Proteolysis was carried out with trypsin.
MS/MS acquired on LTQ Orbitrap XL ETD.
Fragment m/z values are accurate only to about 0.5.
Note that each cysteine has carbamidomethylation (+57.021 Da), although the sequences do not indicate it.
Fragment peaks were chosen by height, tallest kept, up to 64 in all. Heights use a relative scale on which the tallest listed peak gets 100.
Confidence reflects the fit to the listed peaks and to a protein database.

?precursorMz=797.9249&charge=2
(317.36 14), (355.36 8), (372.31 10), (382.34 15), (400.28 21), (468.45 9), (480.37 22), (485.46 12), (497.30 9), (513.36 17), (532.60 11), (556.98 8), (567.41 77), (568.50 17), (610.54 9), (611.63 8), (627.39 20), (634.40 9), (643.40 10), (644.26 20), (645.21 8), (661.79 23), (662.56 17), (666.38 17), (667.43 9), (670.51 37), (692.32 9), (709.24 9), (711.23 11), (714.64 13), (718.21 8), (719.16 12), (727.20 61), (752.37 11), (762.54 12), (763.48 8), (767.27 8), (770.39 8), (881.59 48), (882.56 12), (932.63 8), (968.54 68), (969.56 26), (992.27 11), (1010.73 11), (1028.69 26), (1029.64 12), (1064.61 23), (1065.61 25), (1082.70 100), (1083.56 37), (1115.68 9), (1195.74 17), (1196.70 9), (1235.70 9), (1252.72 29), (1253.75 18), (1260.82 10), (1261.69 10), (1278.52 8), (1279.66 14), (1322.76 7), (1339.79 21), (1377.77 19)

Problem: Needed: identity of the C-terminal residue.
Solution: Lysine [K].

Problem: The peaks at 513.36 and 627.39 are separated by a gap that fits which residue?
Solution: Delta = 114.03; match: asparagine (N) (residue mass 114.04).

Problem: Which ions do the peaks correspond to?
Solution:
y3	317.36
y4	480.37
y5	567.41
y6	666.38
y8	881.59
y9	968.54
y10	1082.70
y11	1195.74
y12	1252.72
y13	1339.79
y13 2+	670.51
y14 2+	727.20
b5	400.28
b6	513.36
b7	627.39
b11	1028.69
b12	1115.68
b14	1377.77
y10-H2O	1064.61
y10-NH3	1065.61
y12-NH3	1235.70
y13-NH3	1322.76
y14-H2O 2+	718.21
b5-H2O	382.34
a5	372.31
y7-H2O or y15 2+	762.54
y5 isotope	568.50
y6 isotope	667.43
y8 isotope	882.56
y9 isotope	969.56
b11 isotope	1029.64
y10 isotope	1083.56
y11 isotope	1196.70
y12 isotope	1253.75

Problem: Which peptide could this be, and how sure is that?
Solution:
1. AAISGLNSTNVSYVAK (confidence 99%)

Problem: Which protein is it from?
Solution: aspartate transaminase (TCDM_00869, V5BVY2), residues 396 to 411.

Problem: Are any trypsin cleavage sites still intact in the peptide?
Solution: Count: 0.

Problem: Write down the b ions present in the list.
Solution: b5, b6, b7, b11, b12 and b14.

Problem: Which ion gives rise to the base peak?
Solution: The ion observed at m/z 1082.70 is y10. It represents the last 10 residues (NSTNVSYVAK), charge 1+.